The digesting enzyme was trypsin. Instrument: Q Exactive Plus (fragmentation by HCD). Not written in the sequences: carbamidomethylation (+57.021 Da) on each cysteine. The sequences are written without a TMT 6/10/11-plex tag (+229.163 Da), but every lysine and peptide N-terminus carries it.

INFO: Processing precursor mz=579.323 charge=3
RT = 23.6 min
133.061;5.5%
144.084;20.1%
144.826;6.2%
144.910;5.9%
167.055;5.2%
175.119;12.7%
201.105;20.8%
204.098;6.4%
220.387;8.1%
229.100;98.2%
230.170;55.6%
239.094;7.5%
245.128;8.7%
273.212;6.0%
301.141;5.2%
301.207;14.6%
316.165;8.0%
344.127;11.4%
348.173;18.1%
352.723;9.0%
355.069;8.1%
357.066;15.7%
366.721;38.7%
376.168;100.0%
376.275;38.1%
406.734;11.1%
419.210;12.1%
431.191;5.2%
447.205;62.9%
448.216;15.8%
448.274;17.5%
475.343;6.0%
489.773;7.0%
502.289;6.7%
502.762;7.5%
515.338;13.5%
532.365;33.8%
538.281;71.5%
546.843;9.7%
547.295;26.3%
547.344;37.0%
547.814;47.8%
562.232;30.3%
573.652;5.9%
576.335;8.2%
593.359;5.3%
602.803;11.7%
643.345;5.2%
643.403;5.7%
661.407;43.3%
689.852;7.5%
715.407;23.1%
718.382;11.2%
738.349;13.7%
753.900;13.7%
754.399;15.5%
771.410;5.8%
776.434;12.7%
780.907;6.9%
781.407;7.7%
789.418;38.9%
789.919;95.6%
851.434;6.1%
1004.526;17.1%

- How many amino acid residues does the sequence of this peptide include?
  Its length is 11 residues.

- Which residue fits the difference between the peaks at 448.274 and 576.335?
  For a gap of 128.061, the match is glutamine (Q), with residue mass 128.059.

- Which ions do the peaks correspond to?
    376.275 y1
  475.343 y2
  532.365 y3
  661.407 y4
  776.434 y5
  1004.526 y7
  502.762 y7^2+
  718.382 y10^2+
  301.207 b1
  448.274 b2
  576.335 b3
  366.721 b4^2+
  538.281 b7^2+
  602.803 b8^2+
  515.338 y3-NH3
  643.403 y4-H2O
  715.407 b4-NH3
  406.734 b5-NH3^2+
  273.212 a1
  573.652 precursor-NH3^3+
  344.127 internal PMD
  230.170 cleaved tag

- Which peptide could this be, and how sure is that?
  - AFQRPMDEGVK | 0.99

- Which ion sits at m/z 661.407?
  Ion y4 is the peak at m/z 661.407: the last 4 residues (EGVK), charge 1+.

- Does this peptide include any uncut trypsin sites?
  No, none.

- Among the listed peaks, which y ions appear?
  y1, y2, y3, y4, y5, y7 and y10.

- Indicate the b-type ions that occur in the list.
  b1, b2, b3, b4, b7 and b8.